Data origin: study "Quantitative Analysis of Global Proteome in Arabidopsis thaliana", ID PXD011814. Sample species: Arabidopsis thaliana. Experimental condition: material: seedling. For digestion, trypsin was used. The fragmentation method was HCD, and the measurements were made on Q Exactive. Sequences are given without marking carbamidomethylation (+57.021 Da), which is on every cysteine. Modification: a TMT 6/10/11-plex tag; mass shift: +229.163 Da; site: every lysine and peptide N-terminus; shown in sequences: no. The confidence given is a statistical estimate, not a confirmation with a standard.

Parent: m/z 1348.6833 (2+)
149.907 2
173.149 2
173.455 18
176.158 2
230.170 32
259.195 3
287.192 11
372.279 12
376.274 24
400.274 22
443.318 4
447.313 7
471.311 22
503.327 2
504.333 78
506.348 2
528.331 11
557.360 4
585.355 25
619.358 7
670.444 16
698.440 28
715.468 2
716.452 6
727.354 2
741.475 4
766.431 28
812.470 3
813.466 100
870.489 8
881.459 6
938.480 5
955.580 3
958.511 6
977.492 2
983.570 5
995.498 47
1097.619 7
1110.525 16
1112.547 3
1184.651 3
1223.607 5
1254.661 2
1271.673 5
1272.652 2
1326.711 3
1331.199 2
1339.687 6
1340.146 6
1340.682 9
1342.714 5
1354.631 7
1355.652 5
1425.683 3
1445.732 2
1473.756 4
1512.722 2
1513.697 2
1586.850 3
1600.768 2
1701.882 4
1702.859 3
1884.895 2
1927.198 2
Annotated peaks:
* 376.27 = y1 +K
* 447.31 = y2 +A
* 504.33 = y3 +G
* 619.36 = y4 +D
* 766.43 = y5 +F
* 881.46 = y6 +D
* 938.48 = y7 +G
* 995.50 = y8 +G
* 1110.53 = y9 +D
* 1223.61 = y10 +I
* 1354.63 = y11 +M
* 1425.68 = y12 +A
* 1512.72 = y13 +S
* 287.19 = b1 +G
* 400.27 = b2 +L
* 471.31 = b3 +A
* 528.33 = b4 +G
* 585.36 = b5 +G
* 698.44 = b6 +L
* 813.47 = b7 +N[+0.9840]
* 870.49 = b8 +G
* 983.57 = b9 +L
* 1097.62 = b10 +N
* 1184.65 = b11 +S
* 1271.67 = b12 +S
* 1342.71 = b13 +A
* 1473.76 = b14 +M
* 1586.85 = b15 +I
* 1701.88 = b16 +D
* 977.49 = y8-H2O
* 1254.66 = b12-NH3
* 259.20 = a1
* 372.28 = a2
* 443.32 = a3
* 557.36 = a5
* 670.44 = a6
* 955.58 = a9
* 1339.69 = p-H2O(2+)
* 230.17 = whole tag
Possible identities: {"GLAGGLN[+0.9840]GLNSSAMIDGGDFDGAK": "almost certain, 99%"}
Mods: deamidation on N7; Chemical formula: C109[13C]8H188N28[15N]2O40S; Theoretical neutral mass: 2695.3529 Da; Explained intensity: 86%; Bond coverage: 23 of 23; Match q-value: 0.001; Observed mass: 2695.352 Da; Order not fixed by the main ion series: none